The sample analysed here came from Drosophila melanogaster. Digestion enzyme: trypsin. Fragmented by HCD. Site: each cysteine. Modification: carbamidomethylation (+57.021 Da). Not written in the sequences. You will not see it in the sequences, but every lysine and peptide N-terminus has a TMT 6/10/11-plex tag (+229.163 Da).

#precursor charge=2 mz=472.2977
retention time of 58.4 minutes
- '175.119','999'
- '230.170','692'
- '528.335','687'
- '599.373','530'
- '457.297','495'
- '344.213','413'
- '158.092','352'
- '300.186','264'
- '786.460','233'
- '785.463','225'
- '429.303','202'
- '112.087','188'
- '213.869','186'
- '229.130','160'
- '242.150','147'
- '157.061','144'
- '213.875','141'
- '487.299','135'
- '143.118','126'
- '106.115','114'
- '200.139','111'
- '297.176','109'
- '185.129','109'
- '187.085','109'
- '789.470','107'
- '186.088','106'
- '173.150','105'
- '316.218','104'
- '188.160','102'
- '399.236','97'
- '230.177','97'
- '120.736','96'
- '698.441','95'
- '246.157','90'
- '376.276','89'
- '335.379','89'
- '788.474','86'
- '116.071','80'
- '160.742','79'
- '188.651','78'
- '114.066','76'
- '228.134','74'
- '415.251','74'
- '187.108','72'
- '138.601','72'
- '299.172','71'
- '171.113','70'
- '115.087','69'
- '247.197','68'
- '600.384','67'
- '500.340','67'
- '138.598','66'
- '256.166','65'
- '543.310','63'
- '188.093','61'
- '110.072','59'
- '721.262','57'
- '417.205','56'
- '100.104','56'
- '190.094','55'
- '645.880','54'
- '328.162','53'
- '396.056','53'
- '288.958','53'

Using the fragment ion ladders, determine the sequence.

The 2+ precursor ion, m/z 472.2977, has neutral mass 942.581 Da.

In the y series, reading runs from the C-terminus and begins at water plus a proton (19.018):
y1 175.119: +156.101 = R
y2 246.157: +71.038 = A
y? 487.299: +241.142 = a gap (could be L/I + Q, in either order)
y? 600.384: +113.085 = L/I
Going from the last y ion to the whole peptide (MH+): 343.20 = N with the terminal +229.16

From the N-terminus, the b series, with one proton (1.007) as its origin:
b1 344.213: +343.206 = N with the terminal +229.16
b2 457.297: +113.084 = L/I
b3 528.335: +71.038 = A
b4 599.373: +71.038 = A
b5 698.441: +99.068 = V
Step from the last b ion to MH+ less water: 227.14 = a gap (could be A + R, or L/I + N, or Q + V, in either order)

Match = NIAAVAR, mass (calc.) = 942.581 Da. Telling L from I takes more than these masses.

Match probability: 98%
Interpreted peaks: 112.087 -> immonium R-NH3, 143.118 -> internal AV-CO, 158.092 -> y1-NH3, 171.113 -> internal AV, 175.119 -> y1, 185.129 -> internal IA, 229.130 -> y2-NH3, 230.170 -> whole tag, 242.150 -> internal AAV, 246.157 -> y2, 256.166 -> internal IAA, 316.218 -> a1, 344.213 -> b1, 399.236 -> y4-NH3, 429.303 -> a2, 457.297 -> b2, 487.299 -> y5, 500.340 -> a3, 528.335 -> b3, 599.373 -> b4, 600.384 -> y6, 698.441 -> b5